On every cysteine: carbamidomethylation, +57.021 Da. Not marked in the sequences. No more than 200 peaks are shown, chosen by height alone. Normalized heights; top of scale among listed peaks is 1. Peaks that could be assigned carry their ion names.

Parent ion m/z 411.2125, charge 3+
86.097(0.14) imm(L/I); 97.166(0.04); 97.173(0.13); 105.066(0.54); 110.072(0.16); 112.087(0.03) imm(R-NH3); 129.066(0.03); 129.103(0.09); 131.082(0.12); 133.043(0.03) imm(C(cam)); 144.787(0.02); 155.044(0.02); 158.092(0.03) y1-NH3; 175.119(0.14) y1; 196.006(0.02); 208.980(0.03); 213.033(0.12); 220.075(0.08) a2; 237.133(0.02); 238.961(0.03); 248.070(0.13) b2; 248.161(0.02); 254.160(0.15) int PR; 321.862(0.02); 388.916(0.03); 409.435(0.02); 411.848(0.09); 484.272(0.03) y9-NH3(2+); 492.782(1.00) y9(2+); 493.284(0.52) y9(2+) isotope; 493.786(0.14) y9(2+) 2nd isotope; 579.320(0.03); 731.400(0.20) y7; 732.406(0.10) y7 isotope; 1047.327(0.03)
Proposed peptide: SCPRPTTGSLR (0.60)
Neutral mass: 1230.616 Da

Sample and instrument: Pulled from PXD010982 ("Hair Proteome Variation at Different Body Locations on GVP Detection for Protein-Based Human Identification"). The sample was taken from Homo sapiens. Conditions of this sample: material: hair. The sample was digested using trypsin. The mass spectrometer used was Q Exactive, with HCD as the fragmentation method.